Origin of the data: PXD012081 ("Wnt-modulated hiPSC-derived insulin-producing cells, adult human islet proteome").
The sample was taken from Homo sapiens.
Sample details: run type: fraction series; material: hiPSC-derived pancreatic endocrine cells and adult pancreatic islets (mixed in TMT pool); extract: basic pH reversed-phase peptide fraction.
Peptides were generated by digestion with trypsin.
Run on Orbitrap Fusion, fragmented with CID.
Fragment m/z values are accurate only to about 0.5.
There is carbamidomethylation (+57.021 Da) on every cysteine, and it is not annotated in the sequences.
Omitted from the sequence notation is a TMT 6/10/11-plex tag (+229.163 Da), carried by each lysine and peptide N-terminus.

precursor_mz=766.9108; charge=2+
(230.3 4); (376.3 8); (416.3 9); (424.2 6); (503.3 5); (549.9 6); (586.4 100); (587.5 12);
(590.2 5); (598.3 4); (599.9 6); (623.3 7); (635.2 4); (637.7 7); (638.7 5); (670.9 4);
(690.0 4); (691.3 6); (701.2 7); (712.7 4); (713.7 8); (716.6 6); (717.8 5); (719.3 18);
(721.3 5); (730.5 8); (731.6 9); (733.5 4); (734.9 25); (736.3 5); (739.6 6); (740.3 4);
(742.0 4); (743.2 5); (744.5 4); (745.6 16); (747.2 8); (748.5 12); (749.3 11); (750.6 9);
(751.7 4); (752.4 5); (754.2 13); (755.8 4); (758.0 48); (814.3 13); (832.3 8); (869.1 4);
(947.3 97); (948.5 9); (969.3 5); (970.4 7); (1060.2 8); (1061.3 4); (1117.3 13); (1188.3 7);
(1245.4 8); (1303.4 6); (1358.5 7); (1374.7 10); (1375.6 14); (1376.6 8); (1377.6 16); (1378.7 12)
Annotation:
mz,ion
416.3,b2
503.3,b3
586.4,y5
587.5,y5 isotope
590.2,b4
691.3,a5
719.3,b5
758.0,p-H2O²⁺
814.3,y7
832.3,b6
947.3,b7
948.5,b7 isotope
1060.2,b8
1061.3,b8 isotope
1117.3,y10
1188.3,b9
1245.4,b10
1358.5,b11
Leading candidate: GESSELDLQGIR (confidence 0.99)
Mods: only the fixed ones | Chemical formula: C61[13C]4H110N17[15N]O24 | Theoretical neutral mass: 1531.8045 Da | Precursor mass error: +1.7 ppm | Share of listed intensity explained: 53% | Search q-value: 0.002 | From protein: Protein canopy homolog 2 (CNPY2, Q9Y2B0) | Protein's organism: Homo sapiens | Termini: one end was not made by the enzyme | Order not fixed by the main ion series: G1-E2